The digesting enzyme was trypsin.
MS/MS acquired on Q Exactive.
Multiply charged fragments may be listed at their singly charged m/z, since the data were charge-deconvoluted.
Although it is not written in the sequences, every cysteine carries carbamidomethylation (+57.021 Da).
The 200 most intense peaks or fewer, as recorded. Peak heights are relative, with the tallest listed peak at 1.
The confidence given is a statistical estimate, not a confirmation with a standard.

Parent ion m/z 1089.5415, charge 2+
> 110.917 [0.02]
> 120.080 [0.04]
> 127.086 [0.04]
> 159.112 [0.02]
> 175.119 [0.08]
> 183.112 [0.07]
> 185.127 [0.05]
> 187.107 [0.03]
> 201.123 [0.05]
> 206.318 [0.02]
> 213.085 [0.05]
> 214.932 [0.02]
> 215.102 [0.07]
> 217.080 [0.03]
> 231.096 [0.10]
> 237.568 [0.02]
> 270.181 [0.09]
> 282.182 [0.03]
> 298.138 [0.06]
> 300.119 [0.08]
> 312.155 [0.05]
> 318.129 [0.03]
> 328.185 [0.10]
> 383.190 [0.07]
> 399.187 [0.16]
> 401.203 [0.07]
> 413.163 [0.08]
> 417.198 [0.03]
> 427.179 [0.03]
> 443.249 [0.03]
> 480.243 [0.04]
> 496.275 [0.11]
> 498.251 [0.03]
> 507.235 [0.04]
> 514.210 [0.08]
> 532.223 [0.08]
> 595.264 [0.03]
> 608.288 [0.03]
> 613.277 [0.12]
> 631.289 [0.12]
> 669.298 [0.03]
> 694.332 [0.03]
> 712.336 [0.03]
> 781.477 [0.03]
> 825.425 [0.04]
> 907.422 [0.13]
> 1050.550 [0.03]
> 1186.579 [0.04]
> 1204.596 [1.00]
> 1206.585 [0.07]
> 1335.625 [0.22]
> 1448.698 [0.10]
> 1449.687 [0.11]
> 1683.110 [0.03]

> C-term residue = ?
Arginine, R.

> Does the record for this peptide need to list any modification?
No.

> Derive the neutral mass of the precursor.
In daltons, 2177.068, from (m/z − 1.00728) × 2.

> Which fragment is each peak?
159.11 (int(SV-CO)), 175.12 (y1), 183.11 (b2-H2O), 187.11 (int(SV)), 201.12 (b2), 213.09 (int(TE-H2O)), 215.10 (int(VD)), 217.08 (int(ES)), 231.10 (int(TE)), 300.12 (int(TES-H2O)), 312.16 (b3-H2O), 318.13 (int(TES)), 328.19 (int(DVL)), 399.19 (b4-H2O), 401.20 (int(SVDV)), 417.20 (b4), 498.25 (b5-H2O), 507.24 (y5), 608.29 (y6), 613.28 (b6-H2O), 631.29 (b6), 712.34 (b7-H2O), 825.43 (b8-H2O), 907.42 (y9), 1186.58 (y12-H2O), 1204.60 (y12), 1335.63 (y13), 1448.70 (y14)

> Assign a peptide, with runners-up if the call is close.
VTESVDVLMPTVGEITGGSMR [confident, 99%]

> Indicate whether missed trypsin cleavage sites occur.
No missed sites.

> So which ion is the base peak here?
mz=1204.596; ion=y12; description=the last 12 residues (PTVGEITGGSMR), charge 1+

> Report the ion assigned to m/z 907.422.
Ion: y9. m/z: 907.422. Corresponds to the last 9 residues (GEITGGSMR), charge 1+.